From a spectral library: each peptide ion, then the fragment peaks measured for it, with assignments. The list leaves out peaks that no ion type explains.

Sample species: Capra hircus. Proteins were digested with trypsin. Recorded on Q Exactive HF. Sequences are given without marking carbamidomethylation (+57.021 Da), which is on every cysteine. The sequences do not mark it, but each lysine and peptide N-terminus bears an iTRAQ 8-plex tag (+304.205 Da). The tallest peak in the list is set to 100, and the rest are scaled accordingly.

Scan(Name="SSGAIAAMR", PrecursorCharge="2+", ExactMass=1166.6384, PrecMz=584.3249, mz=np.array([175.119, 607.332, 364.248, 720.418, 776.409, 158.093, 689.375, 289.134, 791.453, 448.235, 305.210, 536.294, 112.087, 579.339, 561.319]), int=np.array([100, 64, 48, 35, 32, 29, 26, 26, 22, 20, 19, 18, 16, 15, 14]), ann=["y1", "b4", "a1", "b5", "y8", "y1-NH3", "y7", "y2-NH3", "b6", "y4", "intact tag", "b3", "imm. R-NH3", "a4", "y5"])
Est. probability: 0.99